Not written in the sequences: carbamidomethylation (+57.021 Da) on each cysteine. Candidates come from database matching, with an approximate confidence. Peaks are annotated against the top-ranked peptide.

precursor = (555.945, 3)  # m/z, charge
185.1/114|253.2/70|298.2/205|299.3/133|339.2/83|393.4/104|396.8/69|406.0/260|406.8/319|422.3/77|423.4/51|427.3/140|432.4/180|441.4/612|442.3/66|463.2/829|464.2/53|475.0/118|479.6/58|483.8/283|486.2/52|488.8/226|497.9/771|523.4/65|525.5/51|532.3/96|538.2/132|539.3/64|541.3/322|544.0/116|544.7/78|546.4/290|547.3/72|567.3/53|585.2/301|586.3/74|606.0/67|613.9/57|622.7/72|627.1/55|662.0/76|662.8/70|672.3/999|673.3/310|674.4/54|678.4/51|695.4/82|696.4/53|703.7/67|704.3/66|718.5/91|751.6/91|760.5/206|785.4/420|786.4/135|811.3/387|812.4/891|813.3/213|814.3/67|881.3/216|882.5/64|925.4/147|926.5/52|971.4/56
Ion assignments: 422.3 y3 | 585.2 y4 | 672.3 y5 | 785.4 y6 | 393.4 y6 2+ | 971.4 y8 | 486.2 y8 2+ | 695.4 b7 | 406.0 b8 2+ | 881.3 b9 | 441.4 b9 2+ | 497.9 b10 2+ | 541.3 b11 2+ | 622.7 b12 2+ | 760.5 b14 2+ | 339.2 b7-H2O 2+ | 432.4 b9-H2O 2+ | 488.8 b10-H2O 2+ | 532.3 b11-H2O 2+ | 298.2 a3 | 586.3 y4 13C | 673.3 y5 13C | 786.4 y6 13C | 882.5 b9 13C
Potential peptides:
1. TSHAGIQDAISYFQK: 0.99
Modified residues: none | Calculated monoisotopic mass: 1664.8158 Da | Bond coverage: 7 of 14 | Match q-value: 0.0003 | Species: Magallana gigas | Order taken from the database: T1-Q7, F13-Q14

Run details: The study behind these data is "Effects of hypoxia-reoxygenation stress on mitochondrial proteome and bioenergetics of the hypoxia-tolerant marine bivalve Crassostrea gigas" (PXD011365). Sample origin: Magallana gigas. Sample conditions: material: gill mitochondria; extract: phosphoprotein-enriched mitochondrial proteins. Protein digestion was performed with trypsin. Peptides were fragmented with CID. MS2 resolution: low (0.5 m/z tolerance).